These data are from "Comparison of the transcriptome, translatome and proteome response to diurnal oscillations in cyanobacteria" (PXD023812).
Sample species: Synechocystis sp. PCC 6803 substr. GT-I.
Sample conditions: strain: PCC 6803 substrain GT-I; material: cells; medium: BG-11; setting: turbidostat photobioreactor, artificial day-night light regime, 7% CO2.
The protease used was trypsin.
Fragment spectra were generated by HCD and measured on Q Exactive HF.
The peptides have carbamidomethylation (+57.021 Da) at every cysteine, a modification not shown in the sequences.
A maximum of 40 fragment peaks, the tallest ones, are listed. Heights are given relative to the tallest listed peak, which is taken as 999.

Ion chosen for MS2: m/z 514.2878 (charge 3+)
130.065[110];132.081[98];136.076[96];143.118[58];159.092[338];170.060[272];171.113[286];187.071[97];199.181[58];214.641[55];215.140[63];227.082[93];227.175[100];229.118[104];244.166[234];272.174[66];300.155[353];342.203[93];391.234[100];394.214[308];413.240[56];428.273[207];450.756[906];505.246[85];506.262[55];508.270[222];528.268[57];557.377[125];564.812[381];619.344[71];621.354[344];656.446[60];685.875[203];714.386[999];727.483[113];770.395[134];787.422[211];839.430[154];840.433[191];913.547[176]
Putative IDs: {"IGEILDIPFDRPR": "99%"}
Modifications: none; Monoisotopic mass: 1539.8409 Da; Precursor mass error: +0.4 ppm; Bond coverage: 9 of 12; Neutral mass: 1539.842 Da; Residues the ladder does not order: P8-D10, P12-R13
Explained peaks:
ion	m/z
y2	272.174
y3	428.273
y3^2+	214.641
y6	787.422
y6^2+	394.214
y7^2+	450.756
y8^2+	508.270
y9^2+	564.812
y10^2+	621.354
y11^2+	685.875
y12^2+	714.386
b2	171.113
b3	300.155
b4	413.240
y6-NH3	770.395
a2	143.118
internal-GE	187.071
internal-IL-CO	199.181
internal-IL	227.175
internal-LD	229.118
internal-ILD	342.203